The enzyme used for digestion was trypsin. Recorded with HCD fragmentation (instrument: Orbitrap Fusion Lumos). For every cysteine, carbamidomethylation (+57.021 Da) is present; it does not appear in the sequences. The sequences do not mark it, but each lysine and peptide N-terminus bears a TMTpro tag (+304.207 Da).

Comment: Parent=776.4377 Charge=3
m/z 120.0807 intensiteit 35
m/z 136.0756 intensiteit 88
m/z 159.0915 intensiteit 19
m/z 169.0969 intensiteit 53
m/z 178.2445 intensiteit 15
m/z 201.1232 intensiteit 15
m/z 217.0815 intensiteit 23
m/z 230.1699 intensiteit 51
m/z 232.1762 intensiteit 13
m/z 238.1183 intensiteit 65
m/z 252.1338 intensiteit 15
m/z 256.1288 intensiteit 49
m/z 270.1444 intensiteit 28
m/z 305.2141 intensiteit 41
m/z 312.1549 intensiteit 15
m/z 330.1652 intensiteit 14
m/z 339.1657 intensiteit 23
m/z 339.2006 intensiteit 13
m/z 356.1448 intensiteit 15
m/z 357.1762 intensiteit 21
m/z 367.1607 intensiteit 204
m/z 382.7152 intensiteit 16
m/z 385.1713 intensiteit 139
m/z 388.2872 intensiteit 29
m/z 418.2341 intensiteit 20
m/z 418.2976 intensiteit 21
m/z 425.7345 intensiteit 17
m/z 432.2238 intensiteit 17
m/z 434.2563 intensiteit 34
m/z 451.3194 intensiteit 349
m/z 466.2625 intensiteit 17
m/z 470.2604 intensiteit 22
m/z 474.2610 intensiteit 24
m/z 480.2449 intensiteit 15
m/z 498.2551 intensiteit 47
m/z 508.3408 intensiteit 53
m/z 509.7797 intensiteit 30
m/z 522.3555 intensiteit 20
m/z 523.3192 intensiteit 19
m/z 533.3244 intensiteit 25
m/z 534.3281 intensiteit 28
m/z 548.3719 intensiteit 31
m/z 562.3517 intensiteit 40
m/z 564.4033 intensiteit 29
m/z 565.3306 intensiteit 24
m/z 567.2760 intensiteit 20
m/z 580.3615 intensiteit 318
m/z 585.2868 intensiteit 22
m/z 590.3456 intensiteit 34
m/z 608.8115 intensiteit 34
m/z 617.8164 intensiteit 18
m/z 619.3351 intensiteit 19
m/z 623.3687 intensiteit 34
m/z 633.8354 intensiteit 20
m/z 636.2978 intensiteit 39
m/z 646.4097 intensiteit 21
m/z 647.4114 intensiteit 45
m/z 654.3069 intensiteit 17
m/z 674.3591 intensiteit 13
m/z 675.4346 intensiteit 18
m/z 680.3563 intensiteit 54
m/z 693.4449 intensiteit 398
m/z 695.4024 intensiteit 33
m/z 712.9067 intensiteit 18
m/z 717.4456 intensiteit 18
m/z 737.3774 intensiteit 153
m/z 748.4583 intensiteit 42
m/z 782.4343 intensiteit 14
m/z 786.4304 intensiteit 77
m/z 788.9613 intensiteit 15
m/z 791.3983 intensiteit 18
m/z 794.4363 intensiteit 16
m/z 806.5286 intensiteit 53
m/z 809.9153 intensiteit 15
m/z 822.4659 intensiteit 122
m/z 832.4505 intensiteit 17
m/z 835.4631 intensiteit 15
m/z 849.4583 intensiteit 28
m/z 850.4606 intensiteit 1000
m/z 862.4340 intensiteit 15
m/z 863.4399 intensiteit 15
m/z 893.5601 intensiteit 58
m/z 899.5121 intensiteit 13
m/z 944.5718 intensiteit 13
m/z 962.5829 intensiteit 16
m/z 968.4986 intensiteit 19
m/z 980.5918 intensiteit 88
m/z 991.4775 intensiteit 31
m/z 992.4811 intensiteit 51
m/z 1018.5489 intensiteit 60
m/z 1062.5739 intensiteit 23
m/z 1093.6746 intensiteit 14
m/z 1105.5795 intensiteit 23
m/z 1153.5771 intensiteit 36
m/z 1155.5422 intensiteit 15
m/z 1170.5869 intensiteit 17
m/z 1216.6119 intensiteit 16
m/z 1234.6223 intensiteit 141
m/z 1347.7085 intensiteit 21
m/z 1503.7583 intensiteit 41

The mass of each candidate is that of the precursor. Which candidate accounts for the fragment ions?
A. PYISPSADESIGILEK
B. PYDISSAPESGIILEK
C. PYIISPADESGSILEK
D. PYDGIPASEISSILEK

(D)
Matched b and y ion counts: 5 for A, 6 for B, 6 for C and 15 for D.

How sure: 0.99
Peak labels:
451.3194	y1
580.3615	y2
693.4449	y3
806.5286	y4
893.5601	y5
980.5918	y6
1093.6746	y7
565.3306	b2
680.3563	b3
737.3774	b4
850.4606	b5
1018.5489	b7
1105.5795	b8
1234.6223	b9
1347.7085	b10
562.3517	y2-H2O
675.4346	y3-H2O
962.5829	y6-H2O
832.4505	b5-H2O
1216.6119	b9-H2O
1503.7583	b12-H2O
822.4659	a5
169.0969	int. PA
201.1232	int. IS
217.0815	int. SE
238.1183	int. PAS-H2O
256.1288	int. PAS
312.1549	int. SEI-H2O
330.1652	int. SEI
339.2006	int. GIPA
385.1713	int. PASE
498.2551	int. PASEI
585.2868	int. PASEIS
136.0756	imm. Y
305.2141	intact tag